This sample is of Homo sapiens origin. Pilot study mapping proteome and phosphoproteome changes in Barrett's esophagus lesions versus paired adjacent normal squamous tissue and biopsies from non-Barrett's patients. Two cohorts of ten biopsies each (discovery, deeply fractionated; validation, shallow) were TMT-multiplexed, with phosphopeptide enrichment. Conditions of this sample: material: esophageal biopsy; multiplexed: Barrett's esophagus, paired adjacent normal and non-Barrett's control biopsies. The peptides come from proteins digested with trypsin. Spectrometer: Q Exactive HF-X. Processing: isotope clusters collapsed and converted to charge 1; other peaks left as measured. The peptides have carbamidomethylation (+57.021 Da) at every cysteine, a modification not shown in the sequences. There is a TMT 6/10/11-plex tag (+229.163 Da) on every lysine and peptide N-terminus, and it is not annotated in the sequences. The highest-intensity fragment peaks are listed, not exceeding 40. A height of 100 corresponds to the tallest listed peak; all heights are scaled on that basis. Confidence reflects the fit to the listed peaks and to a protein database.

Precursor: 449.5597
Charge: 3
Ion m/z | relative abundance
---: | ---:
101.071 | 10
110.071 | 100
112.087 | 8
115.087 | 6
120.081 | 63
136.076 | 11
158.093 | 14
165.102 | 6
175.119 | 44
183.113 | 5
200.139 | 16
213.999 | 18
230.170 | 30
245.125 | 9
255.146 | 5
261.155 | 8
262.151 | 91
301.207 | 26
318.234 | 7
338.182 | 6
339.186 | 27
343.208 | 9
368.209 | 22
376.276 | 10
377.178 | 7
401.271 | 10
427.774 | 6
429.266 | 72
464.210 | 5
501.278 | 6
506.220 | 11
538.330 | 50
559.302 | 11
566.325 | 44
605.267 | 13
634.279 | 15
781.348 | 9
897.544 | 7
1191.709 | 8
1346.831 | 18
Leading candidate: AQHFQEN[Deamidated]SR - confident
Modified residues: deamidation on N7
Monoisotopic mass: 1345.6578 Da
Mass error: -0.4 ppm
Backbone bonds with an ion: 8 of 8
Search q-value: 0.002
Protein: Propionyl-CoA carboxylase alpha chain, mitochondrial (PCCA, P05165)
Location: 540-548
Assignments: [(110.071, "imm(H)"), (262.151, "y2+"), (429.266, "b2+"), (120.081, "imm(F)"), (538.330, "a3+"), (175.119, "y1+"), (566.325, "b3+"), (230.170, "whole tag"), (301.207, "b1+"), (634.279, "y5+"), (158.093, "y1-NH3+"), (506.220, "y4+"), (401.271, "a2+"), (101.071, "imm(Q)"), (781.348, "y6+"), (245.125, "y2-NH3+"), (112.087, "imm(R-NH3)"), (377.178, "y3+")]